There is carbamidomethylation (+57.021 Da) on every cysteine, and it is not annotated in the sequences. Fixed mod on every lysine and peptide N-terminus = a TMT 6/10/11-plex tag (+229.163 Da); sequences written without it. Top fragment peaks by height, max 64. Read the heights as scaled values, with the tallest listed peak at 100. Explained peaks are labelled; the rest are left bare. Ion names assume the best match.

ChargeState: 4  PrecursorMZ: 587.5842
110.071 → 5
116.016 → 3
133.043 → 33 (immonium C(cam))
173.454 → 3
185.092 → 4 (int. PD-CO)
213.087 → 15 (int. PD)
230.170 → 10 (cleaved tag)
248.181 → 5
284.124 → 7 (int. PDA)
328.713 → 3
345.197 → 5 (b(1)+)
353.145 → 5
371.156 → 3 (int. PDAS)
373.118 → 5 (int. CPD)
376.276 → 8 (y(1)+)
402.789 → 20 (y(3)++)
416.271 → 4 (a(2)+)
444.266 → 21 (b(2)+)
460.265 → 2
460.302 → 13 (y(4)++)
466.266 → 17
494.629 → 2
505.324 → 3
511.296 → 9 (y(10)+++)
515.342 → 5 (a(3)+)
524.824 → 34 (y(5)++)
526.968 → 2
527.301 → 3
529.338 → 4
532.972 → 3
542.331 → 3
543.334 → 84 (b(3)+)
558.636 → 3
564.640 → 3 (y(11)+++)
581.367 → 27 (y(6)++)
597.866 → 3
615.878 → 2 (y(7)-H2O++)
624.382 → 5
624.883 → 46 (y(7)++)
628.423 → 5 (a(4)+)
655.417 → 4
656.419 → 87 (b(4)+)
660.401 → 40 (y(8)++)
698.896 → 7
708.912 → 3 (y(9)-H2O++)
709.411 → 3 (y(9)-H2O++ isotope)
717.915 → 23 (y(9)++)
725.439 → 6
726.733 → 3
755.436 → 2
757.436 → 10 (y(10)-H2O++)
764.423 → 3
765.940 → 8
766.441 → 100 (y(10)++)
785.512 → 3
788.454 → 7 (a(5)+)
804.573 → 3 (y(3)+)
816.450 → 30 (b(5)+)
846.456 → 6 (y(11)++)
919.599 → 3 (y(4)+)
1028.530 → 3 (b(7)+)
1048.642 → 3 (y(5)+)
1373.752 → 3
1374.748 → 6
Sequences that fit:
- DVVICPDASLEDAKK, 99%
Modifications: only the fixed ones | Molecular formula: C94[13C]12H178N21[15N]3O32S | Monoisotopic mass: 2346.3073 Da | Matched intensity: 85% | Bonds covered: 13 of 14 | Protein's organism: Homo sapiens | Neutral mass: 2346.308 Da | Order taken from the database: A13-K14

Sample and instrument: The biological source of the sample is Homo sapiens. Sperm proteins digested with trypsin; label-free LC-MS/MS proteomics and analysis of lysine modifications (trimethyl, butyryl, propionyl, malonyl). Recorded for this sample: material: sperm from semen; clinical group: normal. Protein digestion was performed with trypsin. Acquisition details: instrument Orbitrap Fusion, fragmentation HCD.